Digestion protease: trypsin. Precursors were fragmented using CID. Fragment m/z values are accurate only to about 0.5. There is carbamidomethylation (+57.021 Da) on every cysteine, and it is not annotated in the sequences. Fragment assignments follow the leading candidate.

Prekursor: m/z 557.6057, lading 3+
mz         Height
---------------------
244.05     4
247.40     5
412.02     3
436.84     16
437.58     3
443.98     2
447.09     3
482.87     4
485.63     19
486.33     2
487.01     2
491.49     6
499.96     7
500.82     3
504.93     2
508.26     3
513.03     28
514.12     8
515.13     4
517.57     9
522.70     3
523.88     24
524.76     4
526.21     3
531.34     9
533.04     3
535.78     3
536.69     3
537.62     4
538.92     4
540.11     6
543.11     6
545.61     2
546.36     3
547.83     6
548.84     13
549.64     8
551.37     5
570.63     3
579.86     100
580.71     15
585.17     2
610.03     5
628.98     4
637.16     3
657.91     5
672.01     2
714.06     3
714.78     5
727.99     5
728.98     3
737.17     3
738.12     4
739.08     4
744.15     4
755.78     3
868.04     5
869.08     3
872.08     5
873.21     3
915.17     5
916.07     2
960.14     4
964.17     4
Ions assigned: 531.34 -> y9^2+ | 579.86 -> y10^2+ +P | 523.88 -> y14^3+ | 513.03 -> b5 | 485.63 -> y13-H2O^3+ | 514.12 -> b5 iso1
Leading candidate: TPQADPPPEDEHIPK
Probability correct: 99%
Modifications: none; Bonds covered: 3 of 14; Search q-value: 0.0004; Measured neutral mass: 1669.795 Da